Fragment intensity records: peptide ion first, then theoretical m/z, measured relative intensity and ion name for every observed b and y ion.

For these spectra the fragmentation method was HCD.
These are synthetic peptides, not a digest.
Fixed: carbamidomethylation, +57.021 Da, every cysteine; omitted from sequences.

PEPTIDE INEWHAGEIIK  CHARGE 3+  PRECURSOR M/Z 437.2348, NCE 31
147.1128 96 y1+
228.1343 12 b2+
260.1969 45 y2+
357.1768 2 b3+
373.2809 14 y3+
384.2242 70 y7++
477.2638 48 y8++
502.3235 6 y4+
541.7851 18 y9++
559.3450 52 y5+
598.8066 88 y10++
630.3821 100 y6+
767.4410 94 y7+
937.4163 51 b8+
953.5203 35 y8+
1050.5004 14 b9+

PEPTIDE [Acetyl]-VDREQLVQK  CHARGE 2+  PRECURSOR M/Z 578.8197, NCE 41
147.1128 21 y1+
257.1132 2 b2+
275.1714 7 y2+
335.6614 3 b5++
374.2398 3 y3+
413.2143 11 b3+
542.2569 22 b4+
670.3155 100 b5+
783.3995 76 b6+
882.4680 23 b7+
1010.5266 5 b8+
1015.5531 1 y8+

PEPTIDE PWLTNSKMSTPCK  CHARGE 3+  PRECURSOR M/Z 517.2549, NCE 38
147.1128 28 y1+
284.1393 48 b2+
307.1435 35 y2+
397.2234 11 b3+
404.1962 100 y3+
426.2093 2 y7++
469.7253 2 y8++
498.2711 3 b4+
505.2439 14 y4+
526.7468 2 y9++
577.2706 7 y10++
592.2759 20 y5+
612.3140 2 b5+
633.8127 7 y11++
699.3461 2 b6+
723.3164 30 y6+
851.4114 8 y7+
938.4434 8 y8+
1052.4863 7 y9+
1153.5341 10 y10+

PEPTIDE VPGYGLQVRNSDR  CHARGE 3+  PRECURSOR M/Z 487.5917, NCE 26
175.1190 5 y1+
197.1284 5 b2+
522.7809 18 y9++
604.3126 18 y10++
632.8233 100 y11++
681.3497 68 y12++

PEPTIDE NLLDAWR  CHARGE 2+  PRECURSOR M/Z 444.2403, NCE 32
175.1190 15 y1+
228.1343 18 b2+
341.2183 5 b3+
361.1983 6 y2+
432.2354 53 y3+
547.2623 62 y4+
660.3464 100 y5+
773.4304 5 y6+

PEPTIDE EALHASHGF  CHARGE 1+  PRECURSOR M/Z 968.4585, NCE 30
360.1666 47 y3+
447.1987 34 y4+
451.2299 43 b4+
518.2358 44 y5+
522.2671 100 b5+
609.2991 84 b6+
655.2947 56 y6+
746.3580 44 b7+
768.3787 31 y7+
803.3795 34 b8+

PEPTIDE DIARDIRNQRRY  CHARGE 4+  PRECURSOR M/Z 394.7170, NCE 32
182.0812 2 y1+
229.1183 2 b2+
335.8615 100 y7+++
368.6961 2 y5++
456.2565 11 b4+
571.2834 35 b5+